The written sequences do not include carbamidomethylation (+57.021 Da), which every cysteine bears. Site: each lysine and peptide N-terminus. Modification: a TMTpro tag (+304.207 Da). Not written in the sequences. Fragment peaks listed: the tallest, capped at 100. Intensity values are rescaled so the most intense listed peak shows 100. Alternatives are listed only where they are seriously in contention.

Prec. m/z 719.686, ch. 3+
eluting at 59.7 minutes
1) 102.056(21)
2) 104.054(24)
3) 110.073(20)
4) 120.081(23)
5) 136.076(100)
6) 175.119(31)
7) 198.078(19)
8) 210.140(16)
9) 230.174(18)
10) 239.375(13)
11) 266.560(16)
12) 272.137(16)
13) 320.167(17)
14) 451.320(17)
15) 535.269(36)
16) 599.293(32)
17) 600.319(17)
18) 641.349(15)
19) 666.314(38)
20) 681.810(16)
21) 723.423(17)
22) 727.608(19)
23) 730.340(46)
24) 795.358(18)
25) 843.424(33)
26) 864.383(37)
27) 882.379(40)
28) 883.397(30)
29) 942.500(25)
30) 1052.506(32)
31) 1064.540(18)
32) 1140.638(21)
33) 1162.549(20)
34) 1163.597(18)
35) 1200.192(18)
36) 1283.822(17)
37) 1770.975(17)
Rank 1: DDMESLGYVLMYFNR
Posterior probability: 99%
Elemental formula: C90[13C]7H146N20[15N]2O29S2 | Explained intensity: 61% | Cleavages seen: 11 of 14 | Residues the ladder does not order: D1-D2, Y12-N14
Ion assignments: 136.076: imm Y; 730.340: y5; 882.379: b5; 666.314: b3; 864.383: b5-H2O; 535.269: b2; 843.424: y6; 1052.506: b7; 599.293: y4; 175.119: y1; 942.500: y7; 104.054: imm M; 120.081: imm F; 102.056: imm E; 1162.549: y9; 795.358: b4; 272.137: y2-NH3

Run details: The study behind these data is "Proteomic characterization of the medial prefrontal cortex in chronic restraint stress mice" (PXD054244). The specimen is from Mus musculus. The sample: material: medial prefrontal cortex. Protease for the digest: trypsin. The instrument in this experiment was Orbitrap Fusion Lumos.